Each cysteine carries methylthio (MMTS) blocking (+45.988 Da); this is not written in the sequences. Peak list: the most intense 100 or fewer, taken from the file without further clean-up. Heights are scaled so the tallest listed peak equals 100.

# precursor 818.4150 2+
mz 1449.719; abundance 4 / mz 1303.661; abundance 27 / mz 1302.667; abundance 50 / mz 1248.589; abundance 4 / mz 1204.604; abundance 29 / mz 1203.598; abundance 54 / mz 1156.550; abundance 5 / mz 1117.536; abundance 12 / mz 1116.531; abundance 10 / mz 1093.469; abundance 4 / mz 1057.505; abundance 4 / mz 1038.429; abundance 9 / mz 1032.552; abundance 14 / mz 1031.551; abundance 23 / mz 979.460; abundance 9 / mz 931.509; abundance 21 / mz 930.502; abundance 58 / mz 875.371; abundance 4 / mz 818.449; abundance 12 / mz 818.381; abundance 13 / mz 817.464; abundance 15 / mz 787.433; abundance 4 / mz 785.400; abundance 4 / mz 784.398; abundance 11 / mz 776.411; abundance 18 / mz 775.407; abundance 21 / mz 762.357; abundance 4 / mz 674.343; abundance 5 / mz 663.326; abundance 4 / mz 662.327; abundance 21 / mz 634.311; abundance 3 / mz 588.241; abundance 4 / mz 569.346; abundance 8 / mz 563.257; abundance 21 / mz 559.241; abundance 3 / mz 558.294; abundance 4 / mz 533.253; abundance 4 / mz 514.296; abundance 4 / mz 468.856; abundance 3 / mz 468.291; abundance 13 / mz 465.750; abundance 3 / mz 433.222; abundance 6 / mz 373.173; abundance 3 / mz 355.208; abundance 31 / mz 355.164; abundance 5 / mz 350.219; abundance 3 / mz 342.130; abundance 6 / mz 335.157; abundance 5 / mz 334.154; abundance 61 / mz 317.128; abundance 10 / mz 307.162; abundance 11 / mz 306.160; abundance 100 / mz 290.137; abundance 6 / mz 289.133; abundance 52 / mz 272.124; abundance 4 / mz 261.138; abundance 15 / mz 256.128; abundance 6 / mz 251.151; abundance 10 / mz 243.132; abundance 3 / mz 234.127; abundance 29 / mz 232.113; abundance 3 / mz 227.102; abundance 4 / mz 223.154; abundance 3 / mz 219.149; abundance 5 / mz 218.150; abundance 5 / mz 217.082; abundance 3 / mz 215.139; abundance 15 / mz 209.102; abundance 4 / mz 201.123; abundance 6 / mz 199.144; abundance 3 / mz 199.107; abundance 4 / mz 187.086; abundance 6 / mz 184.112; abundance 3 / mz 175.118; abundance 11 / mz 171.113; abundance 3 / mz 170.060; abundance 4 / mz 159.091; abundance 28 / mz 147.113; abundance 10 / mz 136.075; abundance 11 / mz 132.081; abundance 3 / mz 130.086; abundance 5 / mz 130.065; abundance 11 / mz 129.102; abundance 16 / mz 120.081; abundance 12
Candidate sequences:
- WFVGDTPTYTIHAK (99%)
Backbone bonds with an ion: 9 of 13; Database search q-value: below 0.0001; Protein: Beta-glucan synthesis-associated protein KRE6 (KRE6, P32486); Neutral mass: 1634.815 Da
What each peak is:
  147.11 y1 +K
  218.15 y2 +A
  355.21 y3 +H
  468.29 y4 +I
  569.35 y5 +T
  930.50 y8 +PTY
  465.75 y8++
  1031.55 y9 +T
  1203.60 y11 +GD
  1302.67 y12 +V
  334.15 b2 +WF
  433.22 b3 +V
  129.10 y1-H2O
  130.09 y1-NH3
  201.12 y2-NH3
  306.16 a2
  171.11 int TP-CO
  199.11 int TP
  209.10 int HA
  215.14 int TI
  217.08 int DT
  223.15 int IH-CO
  251.15 int IH
  272.12 int VGD
  373.17 int VGDT
  120.08 imm. F
  136.08 imm. Y
  159.09 imm. W
  307.16 a2 isotope
  335.16 b2 isotope
  931.51 y8 isotope
  1032.55 y9 isotope
  1204.60 y11 isotope
  1303.66 y12 isotope

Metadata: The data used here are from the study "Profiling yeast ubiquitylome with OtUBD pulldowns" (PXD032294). Sample organism: Saccharomyces cerevisiae. Experimental condition: material: whole cell lysate, affinity pulldown eluate; medium: YPD; time: mid-exponential phase. The protein sample was treated with trypsin for digestion. Instrument = Q Exactive.